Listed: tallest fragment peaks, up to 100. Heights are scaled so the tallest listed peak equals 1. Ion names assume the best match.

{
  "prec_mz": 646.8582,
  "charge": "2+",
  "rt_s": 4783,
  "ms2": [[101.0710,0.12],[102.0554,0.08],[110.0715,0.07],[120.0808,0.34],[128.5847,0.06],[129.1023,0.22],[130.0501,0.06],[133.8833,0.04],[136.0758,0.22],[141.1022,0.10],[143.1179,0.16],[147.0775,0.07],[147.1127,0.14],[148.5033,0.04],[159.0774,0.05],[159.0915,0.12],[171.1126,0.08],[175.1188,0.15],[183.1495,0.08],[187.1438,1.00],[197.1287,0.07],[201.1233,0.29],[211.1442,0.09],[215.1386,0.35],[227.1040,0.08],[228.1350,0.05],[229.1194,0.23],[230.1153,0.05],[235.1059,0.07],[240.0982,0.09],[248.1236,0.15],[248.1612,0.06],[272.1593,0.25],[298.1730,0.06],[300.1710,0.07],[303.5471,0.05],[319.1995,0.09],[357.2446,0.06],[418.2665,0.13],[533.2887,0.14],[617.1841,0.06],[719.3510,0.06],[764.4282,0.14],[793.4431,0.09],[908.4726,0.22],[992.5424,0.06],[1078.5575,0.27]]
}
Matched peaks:
- 147.1127: y1+ +K
- 248.1612: y2+ +T
- 319.1995: y3+ +A
- 418.2665: y4+ +V
- 533.2887: y5+ +D
- 793.4431: y7+ +FI
- 908.4726: y8+ +D
- 1078.5575: y10+ +GI
- 215.1386: b2+ +TL
- 272.1593: b3+ +G
- 129.1023: y1-H2O+
- 197.1287: b2-H2O+
- 187.1438: a2+
- 143.1179: int. LG-CO
- 171.1126: int. LG
- 201.1233: int. ID-CO
- 229.1194: int. ID
- 120.0808: immonium F
Potential peptides:
- TLGIDFIDVATK: firm, 99%
Molecular formula: C59H97N13O19 | Source protein: Carbamoyl-phosphate synthase [ammonia], mitochondrial (CPS1, A0AAA9S1Z9) | Organism: Bos taurus | Measured neutral mass: 1291.702 Da | Order not fixed by the main ion series: T1-L2, F6-I7

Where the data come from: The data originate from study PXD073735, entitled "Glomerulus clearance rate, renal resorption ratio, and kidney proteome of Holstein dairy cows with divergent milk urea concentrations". This one is from Bos taurus. Experimental condition: strain: German Holstein; material: kidney cortex and medulla; medium: total mixed ration, 15% crude protein. The peptides result from digestion with trypsin. Data acquired on Q Exactive HF.